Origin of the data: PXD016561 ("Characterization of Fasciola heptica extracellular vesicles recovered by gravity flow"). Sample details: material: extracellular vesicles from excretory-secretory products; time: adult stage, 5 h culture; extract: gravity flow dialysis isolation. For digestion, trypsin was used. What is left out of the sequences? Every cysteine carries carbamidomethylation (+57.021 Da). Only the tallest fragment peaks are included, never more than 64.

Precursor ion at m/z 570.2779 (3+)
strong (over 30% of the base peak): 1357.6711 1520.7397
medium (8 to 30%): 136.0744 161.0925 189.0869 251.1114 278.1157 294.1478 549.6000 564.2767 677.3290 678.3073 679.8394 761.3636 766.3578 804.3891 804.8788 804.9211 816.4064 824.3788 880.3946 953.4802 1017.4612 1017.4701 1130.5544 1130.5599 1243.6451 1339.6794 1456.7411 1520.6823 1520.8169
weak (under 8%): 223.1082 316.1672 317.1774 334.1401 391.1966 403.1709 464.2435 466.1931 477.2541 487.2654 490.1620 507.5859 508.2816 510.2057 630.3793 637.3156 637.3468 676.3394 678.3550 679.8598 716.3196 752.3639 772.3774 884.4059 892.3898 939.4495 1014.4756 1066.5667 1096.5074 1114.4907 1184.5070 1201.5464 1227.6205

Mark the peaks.
y2 +M(ox)K at 294.1478 | y4 +TI at 508.2816 | y5 +E at 637.3156 | y6 +E at 766.3578 | y7 +N at 880.3946 | y8 +H at 1017.4701 | y9 +L at 1130.5544 | y10 +L at 1243.6451 | y11 +N at 1357.6711 | y12 +Y at 1520.7397 | y12³⁺ at 507.5859 | y13²⁺ +S at 804.3891 | b2 +TS at 189.0869 | b4 +YN at 466.1931 | b10 at 1201.5464 | y7-CH4SO at 816.4064 | y11-H2O at 1339.6794 | y12-CH4SO at 1456.7411 | y12-NH3²⁺ at 752.3639 | b3-H2O at 334.1401 | b10-NH3 at 1184.5070 | a2 at 161.0925 | p-H2O³⁺ at 564.2767 | internal YN at 278.1157 | internal YNL at 391.1966 | Imm-Y at 136.0744

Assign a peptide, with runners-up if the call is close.
TSYNLLHNEETIM(ox)K [high, 99%]